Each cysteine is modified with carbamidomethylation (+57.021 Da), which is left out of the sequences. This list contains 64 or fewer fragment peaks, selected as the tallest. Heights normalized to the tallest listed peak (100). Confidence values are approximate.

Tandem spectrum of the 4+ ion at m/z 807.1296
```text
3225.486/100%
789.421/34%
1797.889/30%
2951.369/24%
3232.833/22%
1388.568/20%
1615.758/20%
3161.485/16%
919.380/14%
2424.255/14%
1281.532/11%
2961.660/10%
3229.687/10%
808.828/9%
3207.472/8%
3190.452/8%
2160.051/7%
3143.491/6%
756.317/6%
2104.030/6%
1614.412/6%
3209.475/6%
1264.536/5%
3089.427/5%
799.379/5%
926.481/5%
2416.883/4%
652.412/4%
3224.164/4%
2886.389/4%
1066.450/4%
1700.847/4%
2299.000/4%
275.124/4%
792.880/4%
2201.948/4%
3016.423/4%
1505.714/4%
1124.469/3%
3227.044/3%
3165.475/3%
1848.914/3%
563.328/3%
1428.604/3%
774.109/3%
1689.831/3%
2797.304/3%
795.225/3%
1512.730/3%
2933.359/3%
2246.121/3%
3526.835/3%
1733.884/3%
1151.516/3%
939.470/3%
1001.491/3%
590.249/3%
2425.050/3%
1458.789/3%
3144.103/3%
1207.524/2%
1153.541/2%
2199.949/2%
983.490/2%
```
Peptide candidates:
#1 HHHTDGAYFGTGFPHMLFM(+15.99)VHPEYRPK - 0.55
#2 HHHTDGAYFGTGFPHM(+15.99)LFMVHPEYRPK - 0.35
Precursor neutral mass: 3224.489 Da
Assignments (first sequence):
3225.486 precursor
789.421 y6
1797.889 y14
2951.369 y25
919.380 b8
1281.532 b12
2160.051 y18
756.317 b7
926.481 y7
1066.450 b9
1700.847 y13
275.124 b2
563.328 y4
1428.604 b13
2797.304 y24-NH3
2933.359 y25-H2O
1733.884 y14-CH4SO
1001.491 y16++

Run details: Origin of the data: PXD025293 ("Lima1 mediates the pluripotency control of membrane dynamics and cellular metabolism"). Taxonomy: Mus musculus. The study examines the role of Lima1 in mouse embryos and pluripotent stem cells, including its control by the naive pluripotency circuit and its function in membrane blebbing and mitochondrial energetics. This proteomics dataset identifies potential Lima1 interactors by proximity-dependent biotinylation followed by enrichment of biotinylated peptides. Sample details: treatment: proximity-dependent biotinylation of Lima1 interactors; extract: anti-biotin antibody enrichment of biotinylated peptides. Proteolysis was carried out with trypsin. Spectra were acquired on timsTOF Pro. The peak lists were processed by MaxQuant, which moves fragments of known charge to their 1+ m/z.